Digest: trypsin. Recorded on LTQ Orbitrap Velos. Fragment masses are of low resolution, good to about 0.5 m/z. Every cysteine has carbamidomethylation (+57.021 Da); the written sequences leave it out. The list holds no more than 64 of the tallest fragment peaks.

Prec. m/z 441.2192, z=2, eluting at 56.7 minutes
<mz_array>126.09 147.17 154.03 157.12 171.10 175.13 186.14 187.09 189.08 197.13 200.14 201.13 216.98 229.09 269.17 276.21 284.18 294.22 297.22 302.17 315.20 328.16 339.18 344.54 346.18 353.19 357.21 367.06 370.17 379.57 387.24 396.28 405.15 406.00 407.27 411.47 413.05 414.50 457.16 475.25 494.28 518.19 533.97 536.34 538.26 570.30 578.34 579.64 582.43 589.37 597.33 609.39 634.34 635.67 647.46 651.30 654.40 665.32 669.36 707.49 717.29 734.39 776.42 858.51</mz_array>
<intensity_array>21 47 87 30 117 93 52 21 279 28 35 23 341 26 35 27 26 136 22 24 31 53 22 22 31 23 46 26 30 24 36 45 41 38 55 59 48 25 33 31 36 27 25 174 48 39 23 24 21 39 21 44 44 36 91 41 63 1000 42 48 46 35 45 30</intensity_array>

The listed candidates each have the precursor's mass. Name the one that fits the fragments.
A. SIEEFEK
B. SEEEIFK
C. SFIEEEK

SEEEIFK, choice B.

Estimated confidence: highly likely, 95%
Fragment ions: y1 147.17 | y2 294.22 | y3 407.27 | y4 536.34 | y5 665.32 | b2 216.98 | b3 346.18 | b4 475.25 | y2-H2O 276.21 | y5-H2O 647.46 | y6-H2O 776.42 | b3-H2O 328.16 | b4-H2O 457.16 | b5-H2O 570.30 | b6-H2O 717.29 | a2 189.08